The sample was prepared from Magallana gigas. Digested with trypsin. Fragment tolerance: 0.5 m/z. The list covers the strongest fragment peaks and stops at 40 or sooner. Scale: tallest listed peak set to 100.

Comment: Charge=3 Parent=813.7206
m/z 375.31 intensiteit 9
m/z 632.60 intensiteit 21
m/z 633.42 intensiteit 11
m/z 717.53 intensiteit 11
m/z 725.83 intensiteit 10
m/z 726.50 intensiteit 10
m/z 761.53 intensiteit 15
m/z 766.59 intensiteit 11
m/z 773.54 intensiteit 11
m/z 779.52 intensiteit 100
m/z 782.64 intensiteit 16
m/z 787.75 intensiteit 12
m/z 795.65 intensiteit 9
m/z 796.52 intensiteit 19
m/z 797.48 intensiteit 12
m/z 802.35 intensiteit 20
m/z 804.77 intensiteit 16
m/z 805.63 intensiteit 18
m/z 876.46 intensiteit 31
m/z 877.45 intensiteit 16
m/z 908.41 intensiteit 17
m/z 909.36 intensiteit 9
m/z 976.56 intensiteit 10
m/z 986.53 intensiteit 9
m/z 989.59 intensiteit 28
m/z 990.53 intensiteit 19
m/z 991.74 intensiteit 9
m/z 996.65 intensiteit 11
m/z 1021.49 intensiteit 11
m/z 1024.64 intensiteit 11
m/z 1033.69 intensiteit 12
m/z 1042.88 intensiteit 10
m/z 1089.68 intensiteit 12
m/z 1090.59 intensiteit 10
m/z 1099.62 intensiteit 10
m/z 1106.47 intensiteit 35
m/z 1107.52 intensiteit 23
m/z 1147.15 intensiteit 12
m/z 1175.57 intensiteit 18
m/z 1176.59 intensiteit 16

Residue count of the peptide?
Residue count: 21.

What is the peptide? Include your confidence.
IDKDTDGYLNEGELDSWILDK
Reliability: confident

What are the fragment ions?
375.31,y3
725.83,b13(2+)
761.53,y6
766.59,y13(2+)
773.54,b14-H2O(2+)
782.64,b14(2+)
876.46,y7
877.45,y7 M+1
908.41,b8
909.36,b8 M+1
976.56,b17(2+)
989.59,y8
990.53,y8 M+1
1021.49,b9
1089.68,b19(2+)
1106.47,y19(2+)
1147.15,b20(2+)
1175.57,y10
1176.59,y10 M+1

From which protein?
45 kDa calcium-binding protein (CGI_10010158, K1PRG1), residues 94 to 114.

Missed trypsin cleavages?
1 skipped, after K3.

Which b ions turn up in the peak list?
b8, b9, b13, b14, b17, b19 and b20.